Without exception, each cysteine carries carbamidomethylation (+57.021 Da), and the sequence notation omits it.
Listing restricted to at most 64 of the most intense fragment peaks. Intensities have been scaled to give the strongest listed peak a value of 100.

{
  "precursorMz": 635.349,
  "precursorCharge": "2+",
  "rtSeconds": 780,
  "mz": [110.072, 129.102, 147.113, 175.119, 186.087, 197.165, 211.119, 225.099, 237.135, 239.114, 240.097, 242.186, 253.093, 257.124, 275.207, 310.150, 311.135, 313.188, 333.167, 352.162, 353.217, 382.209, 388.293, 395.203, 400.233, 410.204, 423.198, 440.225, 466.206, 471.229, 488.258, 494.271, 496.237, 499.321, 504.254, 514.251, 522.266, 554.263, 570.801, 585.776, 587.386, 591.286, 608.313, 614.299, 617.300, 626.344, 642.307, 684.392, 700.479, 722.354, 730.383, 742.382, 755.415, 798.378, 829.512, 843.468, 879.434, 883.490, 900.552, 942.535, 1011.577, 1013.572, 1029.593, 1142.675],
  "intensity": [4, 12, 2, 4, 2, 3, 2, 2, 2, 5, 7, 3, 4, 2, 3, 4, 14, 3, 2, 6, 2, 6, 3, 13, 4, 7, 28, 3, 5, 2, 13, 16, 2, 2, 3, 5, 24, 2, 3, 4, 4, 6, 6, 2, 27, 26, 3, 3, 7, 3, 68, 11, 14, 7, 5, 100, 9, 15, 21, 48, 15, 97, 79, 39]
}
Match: QQAVIIENQAR - 0.99
Modifications: none
Formula: C53H92N18O18
Matched intensity: 50%
Cleavages seen: 7 of 10
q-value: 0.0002
Peak annotations: y1+ (175.119); b2-H2O+ (239.114); b2-NH3+ (240.097); b2+ (257.124); b3-H2O+ (310.150); b3-NH3+ (311.135); b4-NH3+ (410.204); y4-NH3+ (471.229); y4+ (488.258); y5+ (617.300); prec-H2O++ (626.344); y6+ (730.383); y7+ (843.468); y8+ (942.535); y9+ (1013.572)

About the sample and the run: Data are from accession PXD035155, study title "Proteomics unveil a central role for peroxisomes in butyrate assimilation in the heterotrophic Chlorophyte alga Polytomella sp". This one is from Polytomella sp. SAG 198.80. Experimental condition: strain: SAG 198.80; material: cells; medium: HBP medium with butyrate (1 gC/L); time: exponential growth phase. Proteins were digested with trypsin. The mass spectrometer was Q Exactive HF.